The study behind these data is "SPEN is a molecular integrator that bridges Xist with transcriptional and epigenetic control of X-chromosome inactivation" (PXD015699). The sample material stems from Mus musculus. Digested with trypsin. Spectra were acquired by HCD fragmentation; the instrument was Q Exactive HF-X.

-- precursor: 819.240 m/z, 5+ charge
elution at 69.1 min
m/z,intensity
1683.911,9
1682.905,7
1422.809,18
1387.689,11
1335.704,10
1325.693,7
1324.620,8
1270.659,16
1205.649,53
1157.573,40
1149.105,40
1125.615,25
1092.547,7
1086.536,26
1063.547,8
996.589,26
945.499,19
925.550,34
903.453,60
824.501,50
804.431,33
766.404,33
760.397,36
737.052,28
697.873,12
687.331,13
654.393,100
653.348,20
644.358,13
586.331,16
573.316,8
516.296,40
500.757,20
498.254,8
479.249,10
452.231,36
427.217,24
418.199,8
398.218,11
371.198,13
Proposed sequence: GQRHPQAGAPPPPRVPEPSPATALPYPSLEATGLPSVVPR
Estimated probability: 0.90
Formula: C184H291N53O53
Calculated monoisotopic mass: 4091.1705 Da
Share of listed intensity explained: 60%
Backbone bonds with an ion: 11 of 39
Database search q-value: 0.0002
Annotation: 654.39 y6, 824.50 y8 +GL, 925.55 y9 +T, 996.59 y10 +A, 1125.62 y11 +E, 1422.81 y14 +PSL, 1682.91 y16 +PY, 479.25 b4, 903.45 b9, 452.23 b9(2+), 500.76 b10(2+) +P, 1149.11 b23(2+), 766.40 b23(3+), 1205.65 b24(2+) +L, 1335.70 b26(2+) +PY, 687.33 b6-17, 427.22 int PSLE, 498.25 int PSLEA, 1683.91 y16+i